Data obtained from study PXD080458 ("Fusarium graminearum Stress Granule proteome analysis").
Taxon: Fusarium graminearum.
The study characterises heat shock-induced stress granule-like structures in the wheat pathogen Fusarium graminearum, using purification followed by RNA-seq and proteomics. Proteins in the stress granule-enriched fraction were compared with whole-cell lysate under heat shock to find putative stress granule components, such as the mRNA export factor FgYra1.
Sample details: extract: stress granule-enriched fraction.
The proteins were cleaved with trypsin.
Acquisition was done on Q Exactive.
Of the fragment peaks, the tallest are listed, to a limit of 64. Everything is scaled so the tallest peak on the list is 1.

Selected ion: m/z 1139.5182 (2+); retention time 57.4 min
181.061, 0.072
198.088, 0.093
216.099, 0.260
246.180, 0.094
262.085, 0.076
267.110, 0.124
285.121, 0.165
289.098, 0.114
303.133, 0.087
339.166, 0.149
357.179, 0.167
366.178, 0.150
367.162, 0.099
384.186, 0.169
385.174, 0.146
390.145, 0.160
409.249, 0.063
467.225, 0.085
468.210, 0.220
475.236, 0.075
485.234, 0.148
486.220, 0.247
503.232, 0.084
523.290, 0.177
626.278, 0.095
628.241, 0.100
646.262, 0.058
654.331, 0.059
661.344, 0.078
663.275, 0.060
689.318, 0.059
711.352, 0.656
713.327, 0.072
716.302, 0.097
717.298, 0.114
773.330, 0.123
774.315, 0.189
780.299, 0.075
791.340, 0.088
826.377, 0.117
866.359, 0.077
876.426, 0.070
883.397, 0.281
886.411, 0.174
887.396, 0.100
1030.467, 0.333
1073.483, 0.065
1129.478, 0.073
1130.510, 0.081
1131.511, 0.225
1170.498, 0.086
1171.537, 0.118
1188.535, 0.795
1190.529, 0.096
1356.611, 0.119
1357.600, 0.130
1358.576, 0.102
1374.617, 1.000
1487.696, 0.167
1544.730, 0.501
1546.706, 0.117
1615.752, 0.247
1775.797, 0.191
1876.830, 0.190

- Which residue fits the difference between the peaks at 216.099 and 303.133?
  gap=87.034; residue=serine (S); residue mass=87.032

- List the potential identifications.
    QSSVTC(cam)AGIWGTFGDGMNYVK (prob. 99%)

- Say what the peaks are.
  b2-H2O 198.088, b2 216.099, y2 246.180, int(TC(cam)) 262.085, b3-H2O 285.121, int(C(cam)AG) 289.098, b3 303.133, b4-H2O 384.186, b4-NH3 385.174, int(TC(cam)AG) 390.145, y3 409.249, b5-H2O 485.234, b5-NH3 486.220, y4 523.290, b6-NH3 646.262, y5 654.331, b6 663.275, y6 711.352, b7-H2O 716.302, b7-NH3 717.298, b8-H2O 773.330, b8-NH3 774.315, b8 791.340, y7 826.377, y8-NH3 866.359, y8 883.397, b9-H2O 886.411, b9-NH3 887.396, y9 1030.467, b10-NH3 1073.483, prec-H2O 2+ 1130.510, y10 1131.511, y11 1188.535, y12-H2O 1356.611, y12-NH3 1357.600, y12 1374.617, y13 1487.696, y14 1544.730, y15 1615.752, y16 1775.797, y17 1876.830

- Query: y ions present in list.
  y2, y3, y4, y5, y6, y7, y8, y9, y10, y11, y12, y13, y14, y15, y16 and y17.

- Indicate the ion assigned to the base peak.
  The ion y12 accounts for m/z 1374.617: the last 12 residues (WGTFGDGMNYVK), charge 1+.

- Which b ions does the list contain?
  b2, b3, b6 and b8.

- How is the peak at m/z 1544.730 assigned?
  m/z 1544.730 is assigned as y14, that is, the last 14 residues (GIWGTFGDGMNYVK), charge 1+.